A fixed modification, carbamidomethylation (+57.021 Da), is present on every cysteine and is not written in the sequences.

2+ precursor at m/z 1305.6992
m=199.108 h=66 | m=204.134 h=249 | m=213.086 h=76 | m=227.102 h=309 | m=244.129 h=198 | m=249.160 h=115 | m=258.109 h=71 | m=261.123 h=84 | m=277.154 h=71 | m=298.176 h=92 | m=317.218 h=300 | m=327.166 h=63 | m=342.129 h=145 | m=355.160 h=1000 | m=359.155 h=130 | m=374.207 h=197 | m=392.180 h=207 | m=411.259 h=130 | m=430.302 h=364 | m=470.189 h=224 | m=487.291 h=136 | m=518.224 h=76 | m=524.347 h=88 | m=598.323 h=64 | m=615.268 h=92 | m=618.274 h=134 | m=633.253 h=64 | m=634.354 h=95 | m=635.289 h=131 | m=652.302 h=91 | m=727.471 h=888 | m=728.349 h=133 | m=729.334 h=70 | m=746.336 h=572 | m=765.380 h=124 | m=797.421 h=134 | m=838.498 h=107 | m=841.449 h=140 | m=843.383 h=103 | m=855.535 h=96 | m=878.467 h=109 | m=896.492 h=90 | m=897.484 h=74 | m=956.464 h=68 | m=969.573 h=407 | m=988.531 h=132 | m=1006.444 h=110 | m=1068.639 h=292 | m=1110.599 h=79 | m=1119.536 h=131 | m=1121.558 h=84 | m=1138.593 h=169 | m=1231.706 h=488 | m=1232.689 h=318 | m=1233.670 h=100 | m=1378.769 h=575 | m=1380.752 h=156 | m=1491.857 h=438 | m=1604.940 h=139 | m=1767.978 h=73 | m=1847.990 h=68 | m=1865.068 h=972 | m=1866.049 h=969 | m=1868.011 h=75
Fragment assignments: y2 +GK = 204.134; y3 +I = 317.218; y4 +I = 430.302; y7 +PSI = 727.471; y8 +Q = 855.535; y9 +N = 969.573; y10 +V = 1068.639; y11 +Y = 1231.706; y12 +F = 1378.769; y13 +L = 1491.857; y14 +L = 1604.940; y16 +PY = 1865.068; b2 +YL = 277.154; b3 +D = 392.180; b5 +PE = 618.274; b6 +Q = 746.336; b7 +P = 843.383; b8 +Y = 1006.444; b9 +L = 1119.536; y8-NH3 = 838.498; a2 = 249.160; int PE-CO = 199.108; int DP = 213.086; int PE = 227.102; int EQ = 258.109; int PY = 261.123; int PSI = 298.176; int DPE = 342.129; int PEQ = 355.160; int PYL = 374.207; int PSII = 411.259; int DPEQ = 470.189; int PYLL = 487.291; int EQPY = 518.224; int PSIII = 524.347; int PYLLFY = 797.421
Peptide call: YLDPEQPYLLFYVNQPSIIIGK
Confidence: very strong
Alternatives: none close
Chemical formula: C126H188N26O34 | Error: +2.2 ppm | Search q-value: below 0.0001 | Protein match: lipoate--protein ligase (BATR1942_02735, A0ABM5LUJ0) | Position in protein: 25-46 | Species: Bacillus atrophaeus | Precursor neutral mass: 2609.384 Da | Order not shown by the fragments: Y1-L2, P4-E5, P16-I18, G21-K22

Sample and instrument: The sample was obtained from Bacillus atrophaeus ATCC 9372. Experimental condition: strain: ATCC 9372; material: spores; extract: SDS-PAGE single band, trypsin digest. Peptides were produced with trypsin as the protease. The mass spectrometer used for acquisition was Q Exactive HF.